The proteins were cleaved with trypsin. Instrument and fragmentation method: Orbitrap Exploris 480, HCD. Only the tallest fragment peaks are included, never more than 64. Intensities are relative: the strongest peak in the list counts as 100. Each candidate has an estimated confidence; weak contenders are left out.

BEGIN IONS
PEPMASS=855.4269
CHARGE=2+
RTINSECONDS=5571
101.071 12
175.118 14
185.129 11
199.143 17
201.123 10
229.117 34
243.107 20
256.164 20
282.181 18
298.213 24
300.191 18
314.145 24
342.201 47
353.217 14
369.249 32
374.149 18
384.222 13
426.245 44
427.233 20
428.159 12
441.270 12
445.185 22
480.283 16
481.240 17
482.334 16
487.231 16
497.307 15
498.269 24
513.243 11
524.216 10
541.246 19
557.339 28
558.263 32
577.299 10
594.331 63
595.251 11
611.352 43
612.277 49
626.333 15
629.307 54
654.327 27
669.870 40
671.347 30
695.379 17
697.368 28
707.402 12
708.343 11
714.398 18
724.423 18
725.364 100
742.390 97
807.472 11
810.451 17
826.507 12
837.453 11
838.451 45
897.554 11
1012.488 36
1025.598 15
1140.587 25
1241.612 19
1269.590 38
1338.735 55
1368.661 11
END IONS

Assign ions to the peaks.
101.07 Q immonium, 175.12 y1, 201.12 a2, 229.12 b2, 342.20 b3, 426.25 y4, 441.27 b4, 594.33 y6, 695.38 y7, 1012.49 y10, 1269.59 y12, 1368.66 y13

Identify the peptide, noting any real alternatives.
{"DLLVEQGEMTPAPPGR": "high, 99%"}

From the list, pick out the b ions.
b2, b3 and b4.